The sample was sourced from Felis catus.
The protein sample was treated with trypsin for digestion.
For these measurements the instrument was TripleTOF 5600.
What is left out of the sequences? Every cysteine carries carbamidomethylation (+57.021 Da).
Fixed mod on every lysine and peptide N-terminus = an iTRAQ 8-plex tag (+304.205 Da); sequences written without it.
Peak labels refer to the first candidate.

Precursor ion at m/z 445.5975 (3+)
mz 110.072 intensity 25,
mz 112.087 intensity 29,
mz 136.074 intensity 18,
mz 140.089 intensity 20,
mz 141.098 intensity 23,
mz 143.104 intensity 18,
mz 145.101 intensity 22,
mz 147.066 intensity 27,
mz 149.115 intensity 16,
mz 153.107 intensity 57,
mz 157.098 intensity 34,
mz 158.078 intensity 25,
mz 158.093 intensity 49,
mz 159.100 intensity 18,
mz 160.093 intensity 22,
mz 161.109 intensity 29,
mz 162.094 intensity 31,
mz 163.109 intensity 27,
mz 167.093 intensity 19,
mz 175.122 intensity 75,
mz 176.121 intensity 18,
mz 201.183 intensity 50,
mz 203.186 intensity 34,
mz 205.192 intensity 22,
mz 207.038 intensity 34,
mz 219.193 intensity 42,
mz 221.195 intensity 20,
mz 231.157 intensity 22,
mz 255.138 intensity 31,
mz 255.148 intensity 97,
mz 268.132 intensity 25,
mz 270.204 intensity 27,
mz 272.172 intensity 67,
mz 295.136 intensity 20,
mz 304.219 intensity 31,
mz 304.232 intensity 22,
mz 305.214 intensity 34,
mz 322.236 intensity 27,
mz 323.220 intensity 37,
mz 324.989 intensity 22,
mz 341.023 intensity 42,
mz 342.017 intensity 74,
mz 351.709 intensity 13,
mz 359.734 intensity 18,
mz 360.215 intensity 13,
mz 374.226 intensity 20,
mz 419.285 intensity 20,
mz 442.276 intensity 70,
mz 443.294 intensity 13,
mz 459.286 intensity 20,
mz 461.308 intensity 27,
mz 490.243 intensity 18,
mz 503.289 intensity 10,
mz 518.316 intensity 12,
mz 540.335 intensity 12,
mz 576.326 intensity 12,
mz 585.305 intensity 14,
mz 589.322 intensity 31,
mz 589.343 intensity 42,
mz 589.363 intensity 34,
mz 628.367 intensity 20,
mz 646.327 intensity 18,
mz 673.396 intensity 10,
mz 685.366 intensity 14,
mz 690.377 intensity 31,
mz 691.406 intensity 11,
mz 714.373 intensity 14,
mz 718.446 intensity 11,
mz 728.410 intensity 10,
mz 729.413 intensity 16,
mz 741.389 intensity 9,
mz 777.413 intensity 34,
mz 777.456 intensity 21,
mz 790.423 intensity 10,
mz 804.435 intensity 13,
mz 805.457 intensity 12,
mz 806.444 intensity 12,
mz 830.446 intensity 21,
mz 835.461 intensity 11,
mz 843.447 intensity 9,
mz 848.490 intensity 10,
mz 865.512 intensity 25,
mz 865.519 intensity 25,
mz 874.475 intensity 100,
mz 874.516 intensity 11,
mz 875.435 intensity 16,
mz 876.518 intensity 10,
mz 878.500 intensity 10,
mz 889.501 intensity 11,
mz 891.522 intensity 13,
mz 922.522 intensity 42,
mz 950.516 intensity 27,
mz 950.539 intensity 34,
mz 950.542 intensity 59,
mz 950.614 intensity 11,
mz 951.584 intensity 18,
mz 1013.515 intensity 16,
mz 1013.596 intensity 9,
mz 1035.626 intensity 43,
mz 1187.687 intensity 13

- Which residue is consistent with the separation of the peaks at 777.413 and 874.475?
  The gap comes to 97.062. The residue that fits is proline (P), residue mass 97.053.

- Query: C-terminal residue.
  Arginine, symbol R.

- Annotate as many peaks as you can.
  y1 +R = 175.122 | y2 +P = 272.172 | y4 +GI = 442.276 | y5 +F = 589.343 | y7 +ST = 777.413 | y8 +P = 874.475 | b1 +R = 461.308 | b1(2+) = 231.157 | b6 = 950.539 | y1-NH3 = 158.093 | y2-NH3 = 255.148 | b3-NH3 = 628.367 | b4-NH3 = 729.413 | R-NH3 immonium = 112.087 | tag ion = 305.214

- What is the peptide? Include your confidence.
  RPSTFGIPR
Probability correct: 99%
Other possibilities: none

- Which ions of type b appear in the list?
  b1 and b6.

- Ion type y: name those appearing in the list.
  y1, y2, y4, y5, y7 and y8.